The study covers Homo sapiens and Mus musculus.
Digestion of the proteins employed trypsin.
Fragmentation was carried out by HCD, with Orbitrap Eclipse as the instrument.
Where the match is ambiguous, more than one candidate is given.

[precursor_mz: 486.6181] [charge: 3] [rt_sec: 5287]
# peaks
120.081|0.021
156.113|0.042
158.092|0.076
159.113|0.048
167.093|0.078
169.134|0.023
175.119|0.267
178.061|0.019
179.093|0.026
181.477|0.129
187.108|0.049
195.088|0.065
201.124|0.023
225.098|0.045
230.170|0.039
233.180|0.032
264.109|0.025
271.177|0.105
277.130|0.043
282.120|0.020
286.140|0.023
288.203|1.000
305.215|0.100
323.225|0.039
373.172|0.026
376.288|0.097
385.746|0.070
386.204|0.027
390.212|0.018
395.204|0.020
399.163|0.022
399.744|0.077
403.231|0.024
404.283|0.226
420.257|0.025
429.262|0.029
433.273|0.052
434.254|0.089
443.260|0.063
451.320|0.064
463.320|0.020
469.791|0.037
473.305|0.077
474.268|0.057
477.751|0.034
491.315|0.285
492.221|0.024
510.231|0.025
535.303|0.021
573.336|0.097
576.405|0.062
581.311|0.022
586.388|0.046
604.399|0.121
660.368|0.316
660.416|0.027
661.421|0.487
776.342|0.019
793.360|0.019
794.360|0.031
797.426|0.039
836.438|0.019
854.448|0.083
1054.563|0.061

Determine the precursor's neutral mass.
It comes to 1456.832 Da, via (m/z − 1.00728) × 3.

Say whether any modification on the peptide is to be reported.
Yes. Modification list: a TMTpro tag on the N-terminus.

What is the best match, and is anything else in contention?
1) (+304.21)-VSLGHSVADLR, probability 0.99

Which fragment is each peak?
288.203 -> y2 | 661.421 -> b4 | 660.368 -> y6 | 491.315 -> b2 | 175.119 -> y1 | 404.283 -> b1 | 604.399 -> b3 | 271.177 -> y2-NH3 | 305.215 -> intact tag | 376.288 -> a1 | 573.336 -> y5 | 434.254 -> b6-H2O^2+ | 854.448 -> y8 | 167.093 -> GH-CO internal | 399.744 -> b5^2+ | 473.305 -> b2-H2O | 158.092 -> y1-NH3 | 195.088 -> GH internal | 443.260 -> b6^2+ | 576.405 -> a3 | 1054.563 -> y10 | 474.268 -> y4 | 187.108 -> SV internal | 159.113 -> SV-CO internal | 586.388 -> b3-H2O | 225.098 -> HS internal | 797.426 -> y7 | 386.204 -> y3-NH3 | 373.172 -> SVAD internal | 264.109 -> GHS-H2O internal | 403.231 -> y3 | 201.124 -> SL internal | 286.140 -> VAD internal | 395.204 -> SLGH internal | 463.320 -> a2 | 282.120 -> GHS internal | 836.438 -> y8-H2O | 390.212 -> y7-H2O^2+

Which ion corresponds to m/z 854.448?
The ion observed at m/z 854.448 is y8. It represents the last 8 residues (GHSVADLR), charge 1+.

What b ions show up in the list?
b1, b2, b3, b4, b5 and b6.